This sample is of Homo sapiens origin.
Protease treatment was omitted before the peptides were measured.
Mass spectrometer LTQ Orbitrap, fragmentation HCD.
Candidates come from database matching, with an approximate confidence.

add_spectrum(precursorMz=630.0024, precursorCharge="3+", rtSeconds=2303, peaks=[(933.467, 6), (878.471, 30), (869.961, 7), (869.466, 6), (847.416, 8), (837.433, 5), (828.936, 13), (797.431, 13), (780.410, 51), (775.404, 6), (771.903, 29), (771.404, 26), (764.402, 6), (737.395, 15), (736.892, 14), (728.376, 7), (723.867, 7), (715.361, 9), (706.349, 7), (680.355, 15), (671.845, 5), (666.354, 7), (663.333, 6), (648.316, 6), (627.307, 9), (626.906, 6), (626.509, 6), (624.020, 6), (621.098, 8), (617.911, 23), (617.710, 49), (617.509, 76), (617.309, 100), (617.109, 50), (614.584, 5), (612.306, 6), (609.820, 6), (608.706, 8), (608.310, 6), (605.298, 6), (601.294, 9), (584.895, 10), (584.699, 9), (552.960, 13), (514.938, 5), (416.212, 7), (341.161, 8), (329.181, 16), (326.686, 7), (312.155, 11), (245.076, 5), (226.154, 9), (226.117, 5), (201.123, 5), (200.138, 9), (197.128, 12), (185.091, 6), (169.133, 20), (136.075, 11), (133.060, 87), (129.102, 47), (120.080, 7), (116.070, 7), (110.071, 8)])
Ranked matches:
1. KDQQFKKDQNVLSPVN: strong
Precursor error: +0.2 ppm | Matched intensity: 35% | Observed mass: 1886.985 Da | Order not shown by the fragments: K1-K6, K7-V11
Interpreted peaks: 120.080 [immonium F] | 133.060 [y1] | 226.117 [b2-H2O] | 312.155 [y3-NH3] | 329.181 [y3] | 416.212 [y4] | 671.845 [b11-NH3++] | 680.355 [b11++] | 728.376 [b12-NH3++] | 736.892 [b12++] | 737.395 [b12++ iso1] | 771.404 [b13-H2O++] | 771.903 [b13-NH3++] | 775.404 [b6] | 780.410 [b13++] | 828.936 [b14++] | 869.466 [b15-H2O++] | 869.961 [b15-NH3++] | 878.471 [b15++]